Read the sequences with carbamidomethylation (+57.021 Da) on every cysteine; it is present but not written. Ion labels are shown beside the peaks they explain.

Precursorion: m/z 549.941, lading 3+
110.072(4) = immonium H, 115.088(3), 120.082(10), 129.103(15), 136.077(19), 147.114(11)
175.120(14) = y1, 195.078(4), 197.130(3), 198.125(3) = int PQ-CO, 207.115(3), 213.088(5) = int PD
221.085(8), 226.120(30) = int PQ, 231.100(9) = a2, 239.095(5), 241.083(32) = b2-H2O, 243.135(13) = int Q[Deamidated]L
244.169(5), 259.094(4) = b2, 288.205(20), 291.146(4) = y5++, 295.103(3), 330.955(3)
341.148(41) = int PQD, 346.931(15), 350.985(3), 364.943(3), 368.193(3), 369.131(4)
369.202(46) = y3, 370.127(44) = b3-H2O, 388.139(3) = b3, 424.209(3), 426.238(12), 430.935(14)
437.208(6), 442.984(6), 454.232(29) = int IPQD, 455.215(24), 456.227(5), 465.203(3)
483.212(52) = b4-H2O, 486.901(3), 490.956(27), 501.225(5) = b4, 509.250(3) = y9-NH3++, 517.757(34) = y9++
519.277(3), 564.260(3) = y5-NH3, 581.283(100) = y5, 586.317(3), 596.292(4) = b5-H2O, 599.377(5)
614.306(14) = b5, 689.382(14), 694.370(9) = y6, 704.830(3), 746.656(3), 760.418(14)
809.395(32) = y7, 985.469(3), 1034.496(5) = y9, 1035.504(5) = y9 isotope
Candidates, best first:
1) EEQ[Deamidated]LIPQDIPDGHR	99%
Modifications: deamidation on Q3; Molecular formula: C70H110N20O26; Share of listed intensity explained: 65%; Cleavages seen: 9 of 13; From protein: Protein FAM117B (FAM117B, Q6P1L5); Position in protein: 364-377; Taxon: Homo sapiens; Measured neutral mass: 1646.801 Da; Order taken from the database: P6-Q7, P10-D11, G12-H13

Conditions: The specimen is from Homo sapiens. The protease used was trypsin. These are HCD spectra.